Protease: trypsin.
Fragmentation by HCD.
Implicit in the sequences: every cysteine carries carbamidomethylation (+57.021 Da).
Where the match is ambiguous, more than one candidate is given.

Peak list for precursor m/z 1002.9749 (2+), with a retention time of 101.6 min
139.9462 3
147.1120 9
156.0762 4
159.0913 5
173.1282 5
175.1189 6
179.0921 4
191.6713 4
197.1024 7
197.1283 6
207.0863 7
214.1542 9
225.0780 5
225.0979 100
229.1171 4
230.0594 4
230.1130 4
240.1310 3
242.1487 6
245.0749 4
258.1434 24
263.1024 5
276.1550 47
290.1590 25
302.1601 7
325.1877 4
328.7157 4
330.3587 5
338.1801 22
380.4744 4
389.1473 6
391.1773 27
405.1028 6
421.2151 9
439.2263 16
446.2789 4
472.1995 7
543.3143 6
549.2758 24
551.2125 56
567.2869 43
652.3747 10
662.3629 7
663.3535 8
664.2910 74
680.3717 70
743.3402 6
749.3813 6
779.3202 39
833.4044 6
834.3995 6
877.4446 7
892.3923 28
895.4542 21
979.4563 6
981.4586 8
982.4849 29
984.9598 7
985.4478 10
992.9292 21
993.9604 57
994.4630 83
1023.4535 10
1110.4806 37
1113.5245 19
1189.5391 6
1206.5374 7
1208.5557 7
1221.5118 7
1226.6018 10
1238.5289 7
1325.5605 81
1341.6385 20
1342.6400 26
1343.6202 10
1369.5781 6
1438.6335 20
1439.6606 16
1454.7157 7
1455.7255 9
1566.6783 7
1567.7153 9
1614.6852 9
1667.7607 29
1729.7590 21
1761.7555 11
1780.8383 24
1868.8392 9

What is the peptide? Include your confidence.
HSLTQISQSMLDLCDEK
How sure: very high, 99%
Close rivals: -

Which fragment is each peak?
| m/z | ion |
|---|---|
| 147.1120 | y1 |
| 197.1024 | a2 |
| 207.0863 | b2-H2O |
| 214.1542 | internal QI-CO |
| 225.0979 | b2 |
| 229.1171 | internal LD |
| 230.1130 | internal TQ |
| 242.1487 | internal QI |
| 245.0749 | internal DE |
| 258.1434 | y2-H2O |
| 276.1550 | y2 |
| 338.1801 | b3 |
| 389.1473 | internal DLC |
| 391.1773 | y3 |
| 405.1028 | internal CDE |
| 421.2151 | b4-H2O |
| 439.2263 | b4 |
| 549.2758 | b5-H2O |
| 551.2125 | y4 |
| 567.2869 | b5 |
| 652.3747 | a6 |
| 662.3629 | b6-H2O |
| 663.3535 | b6-NH3 |
| 664.2910 | y5 |
| 680.3717 | b6 |
| 749.3813 | b7-H2O |
| 779.3202 | y6 |
| 834.3995 | y14++ |
| 877.4446 | b8-H2O |
| 892.3923 | y7 |
| 895.4542 | b8 |
| 982.4849 | b9 |
| 993.9604 | precursor-H2O++ |
| 994.4630 | precursor-NH3++ |
| 1023.4535 | y8 |
| 1110.4806 | y9 |
| 1113.5245 | b10 |
| 1221.5118 | y10-NH3 |
| 1226.6018 | b11 |
| 1238.5289 | y10 |
| 1325.5605 | y11 |
| 1341.6385 | b12 |
| 1342.6400 | b12 isotope |
| 1438.6335 | y12 |
| 1454.7157 | b13 |
| 1455.7255 | b13 isotope |
| 1566.6783 | y13 |
| 1667.7607 | y14 |
| 1729.7590 | b15 |
| 1780.8383 | y15 |

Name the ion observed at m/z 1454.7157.
At m/z 1454.7157: b13, corresponding to the first 13 residues (HSLTQISQSMLDL), charge 1+.

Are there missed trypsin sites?
None.